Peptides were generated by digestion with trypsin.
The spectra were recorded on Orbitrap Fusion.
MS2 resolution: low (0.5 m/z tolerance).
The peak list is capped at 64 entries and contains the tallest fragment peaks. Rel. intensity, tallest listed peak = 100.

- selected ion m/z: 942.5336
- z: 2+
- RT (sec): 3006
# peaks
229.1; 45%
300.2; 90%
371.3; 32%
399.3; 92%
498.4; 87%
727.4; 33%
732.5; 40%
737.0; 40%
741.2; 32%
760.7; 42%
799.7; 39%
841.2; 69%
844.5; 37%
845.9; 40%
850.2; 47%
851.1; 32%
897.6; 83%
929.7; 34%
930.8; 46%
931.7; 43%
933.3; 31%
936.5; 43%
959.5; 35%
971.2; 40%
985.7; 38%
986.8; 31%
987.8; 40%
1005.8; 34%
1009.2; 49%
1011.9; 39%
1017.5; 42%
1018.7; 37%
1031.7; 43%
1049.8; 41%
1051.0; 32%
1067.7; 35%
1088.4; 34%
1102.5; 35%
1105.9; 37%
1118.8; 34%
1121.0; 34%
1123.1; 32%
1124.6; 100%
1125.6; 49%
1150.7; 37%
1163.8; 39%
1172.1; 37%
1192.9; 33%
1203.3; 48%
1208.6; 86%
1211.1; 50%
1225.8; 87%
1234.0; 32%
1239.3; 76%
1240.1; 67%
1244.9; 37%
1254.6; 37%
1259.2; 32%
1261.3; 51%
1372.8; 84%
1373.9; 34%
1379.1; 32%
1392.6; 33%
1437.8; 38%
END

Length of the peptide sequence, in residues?
It has 18 residues.

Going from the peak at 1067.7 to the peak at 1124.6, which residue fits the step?
The interval measures 56.9 and matches glycine (G), residue mass 57.0.

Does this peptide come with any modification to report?
None.

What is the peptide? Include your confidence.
{"LDAVIFTGGIGENVPLIR": 0.99}

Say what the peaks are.
229.1 → b2
300.2 → b3
399.3 → b4
498.4 → y4
897.6 → y8
1067.7 → y10
1124.6 → y11
1125.6 → y11 iso1
1225.8 → y12
1372.8 → y13
1373.9 → y13 iso1

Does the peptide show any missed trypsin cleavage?
It has none.

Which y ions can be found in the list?
y4, y8, y10, y11, y12 and y13.

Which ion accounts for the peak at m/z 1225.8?
m/z: 1225.8 | Ion: y12 | Description: the last 12 residues (TGGIGENVPLIR), charge 1+

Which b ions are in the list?
b2, b3 and b4.